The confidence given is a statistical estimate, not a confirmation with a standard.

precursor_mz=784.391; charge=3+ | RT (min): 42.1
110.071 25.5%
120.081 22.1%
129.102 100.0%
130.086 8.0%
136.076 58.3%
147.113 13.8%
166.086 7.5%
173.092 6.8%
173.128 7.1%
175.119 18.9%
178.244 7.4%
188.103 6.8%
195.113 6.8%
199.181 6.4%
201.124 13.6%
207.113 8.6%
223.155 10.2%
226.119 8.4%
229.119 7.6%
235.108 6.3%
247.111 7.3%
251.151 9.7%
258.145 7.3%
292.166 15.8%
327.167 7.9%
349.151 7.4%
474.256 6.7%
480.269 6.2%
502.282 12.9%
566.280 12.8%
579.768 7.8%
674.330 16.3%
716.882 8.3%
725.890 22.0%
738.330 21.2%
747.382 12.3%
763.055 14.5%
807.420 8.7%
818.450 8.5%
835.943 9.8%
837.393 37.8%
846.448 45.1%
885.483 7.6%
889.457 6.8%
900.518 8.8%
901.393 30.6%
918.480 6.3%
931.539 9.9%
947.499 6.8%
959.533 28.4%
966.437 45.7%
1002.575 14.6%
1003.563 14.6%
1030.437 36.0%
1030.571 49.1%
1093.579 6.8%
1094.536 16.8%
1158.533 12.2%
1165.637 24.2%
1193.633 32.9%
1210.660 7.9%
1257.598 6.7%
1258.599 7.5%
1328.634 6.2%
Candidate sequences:
1. LSGDRFAVIAYKEYGDMM(ox)LR - 0.50
2. LSGDRFAVIAYKEYGDM(ox)MLR - 0.50
Ions assigned (best match): 120.08 [F immonium], 136.08 [Y immonium], 173.13 [a2], 175.12 [y1], 201.12 [b2], 207.11 [internal AY-CO], 235.11 [internal AY], 258.15 [b3], 292.17 [internal YK], 480.27 [b9(2+)], 502.28 [y4-CH4SO], 566.28 [y4], 579.77 [y9(2+)], 674.33 [y6-CH4SO], 716.88 [b13-H2O(2+)], 725.89 [b13(2+)], 738.33 [y6], 747.38 [b7], 763.06 [p-CH4SO(3+)], 807.42 [b14(2+)], 818.45 [a8], 837.39 [y7-CH4SO], 846.45 [b8], 901.39 [y7], 931.54 [a9], 959.53 [b9], 966.44 [y8-CH4SO], 1002.58 [a10], 1030.44 [y8], 1030.57 [b10], 1094.54 [y9-CH4SO], 1158.53 [y9], 1165.64 [a11], 1193.63 [b11], 1257.60 [y10-CH4SO], 1258.60 [y10-CH4SO M+1], 1328.63 [y11-CH4SO]

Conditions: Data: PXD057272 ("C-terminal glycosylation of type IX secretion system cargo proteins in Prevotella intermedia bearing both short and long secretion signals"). The biological material was derived from Prevotella intermedia ATCC 25611 = DSM 20706. The sample: strain: ATCC 25611; medium: brain-heart infusion and tryptic soy broth with hemin, vitamin K and cysteine; time: 24 h growth. Digestion was done with trypsin. The instrument used was Orbitrap Fusion Lumos.